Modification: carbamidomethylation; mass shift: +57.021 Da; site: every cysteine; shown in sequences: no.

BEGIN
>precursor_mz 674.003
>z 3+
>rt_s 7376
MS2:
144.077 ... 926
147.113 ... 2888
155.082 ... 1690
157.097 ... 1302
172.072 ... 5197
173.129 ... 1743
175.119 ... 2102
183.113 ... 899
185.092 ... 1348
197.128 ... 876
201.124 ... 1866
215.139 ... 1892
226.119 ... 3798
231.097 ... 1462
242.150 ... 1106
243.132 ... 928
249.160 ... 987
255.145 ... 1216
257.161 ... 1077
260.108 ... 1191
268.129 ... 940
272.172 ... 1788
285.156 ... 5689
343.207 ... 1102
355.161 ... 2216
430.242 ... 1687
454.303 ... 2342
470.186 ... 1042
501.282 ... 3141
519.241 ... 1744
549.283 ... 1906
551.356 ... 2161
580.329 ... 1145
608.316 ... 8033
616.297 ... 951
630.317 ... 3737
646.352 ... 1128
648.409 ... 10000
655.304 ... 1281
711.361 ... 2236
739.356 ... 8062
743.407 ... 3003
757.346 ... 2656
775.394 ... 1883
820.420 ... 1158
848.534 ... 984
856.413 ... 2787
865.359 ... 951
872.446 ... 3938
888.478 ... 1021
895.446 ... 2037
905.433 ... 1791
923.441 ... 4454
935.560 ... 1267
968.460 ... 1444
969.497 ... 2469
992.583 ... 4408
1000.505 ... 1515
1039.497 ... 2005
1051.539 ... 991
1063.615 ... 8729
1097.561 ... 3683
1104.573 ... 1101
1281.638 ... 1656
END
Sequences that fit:
#1 RGAPPEMPSPQELEASAPR - confident
Elemental formula: C85H138N26O29S; Theoretical neutral mass: 2018.9844 Da; Explained intensity: 41%; Protein's organism: Homo sapiens; Observed mass: 2018.987 Da; Order taken from the database: R1-E6, P8-S9
Fragment annotation: 175.119 (y(1)) | 226.119 (int. GAP) | 255.145 (y(2)-NH3) | 272.172 (y(2)) | 343.207 (y(3)) | 355.161 (int. PQE) | 430.242 (y(4)) | 501.282 (y(5)) | 549.283 (y(10)²⁺) | 608.316 (b(6)) | 630.317 (y(6)) | 711.361 (a(7)) | 739.356 (b(7)) | 743.407 (y(7)) | 872.446 (y(8)) | 895.446 (a(9)) | 905.433 (b(9)-H2O) | 923.441 (b(9)) | 1000.505 (y(9)) | 1097.561 (y(10)) | 1281.638 (y(12))

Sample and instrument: The sample derives from Homo sapiens. Recorded for this sample: material: cell line; strain: OVKATE. Proteins were subjected to digestion with trypsin. Note that fragmentation was by HCD.